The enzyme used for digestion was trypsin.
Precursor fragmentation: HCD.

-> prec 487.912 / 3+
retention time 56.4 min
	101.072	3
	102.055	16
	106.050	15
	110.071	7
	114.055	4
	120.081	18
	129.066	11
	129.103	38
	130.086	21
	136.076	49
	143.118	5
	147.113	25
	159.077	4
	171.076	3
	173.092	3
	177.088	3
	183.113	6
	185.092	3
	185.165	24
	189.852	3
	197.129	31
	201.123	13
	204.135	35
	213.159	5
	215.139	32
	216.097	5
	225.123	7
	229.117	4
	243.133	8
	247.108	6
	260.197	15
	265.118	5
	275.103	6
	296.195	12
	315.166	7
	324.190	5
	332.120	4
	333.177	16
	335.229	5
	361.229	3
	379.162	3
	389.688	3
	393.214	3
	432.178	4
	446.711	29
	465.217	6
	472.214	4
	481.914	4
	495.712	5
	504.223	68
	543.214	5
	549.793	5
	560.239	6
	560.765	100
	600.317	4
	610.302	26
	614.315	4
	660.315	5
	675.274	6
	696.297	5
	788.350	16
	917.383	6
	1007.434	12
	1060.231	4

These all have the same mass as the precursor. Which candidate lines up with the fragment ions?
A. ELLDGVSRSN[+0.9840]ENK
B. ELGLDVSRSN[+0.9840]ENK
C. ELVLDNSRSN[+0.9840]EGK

Chosen: C (ELVLDNSRSN[+0.9840]EGK). Ion matches (b and y): 3 for A, 3 for B and 10 for C.

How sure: 95%
Identified fragments: 147.113 = y1; 204.135 = y2; 333.177 = y3; 389.688 = y7^2; 446.711 = y8^2; 1007.434 = y9; 504.223 = y9^2; 560.765 = y10^2; 610.302 = y11^2; 243.133 = b2; 129.103 = y1-H2O; 130.086 = y1-NH3; 315.166 = y3-H2O; 495.712 = y9-NH3^2; 225.123 = b2-H2O; 324.190 = b3-H2O; 102.055 = a1; 215.139 = a2; 481.914 = prec-H2O^3; 185.165 = int LV-CO; 201.123 = int LD-CO; 213.159 = int LV; 229.117 = int LD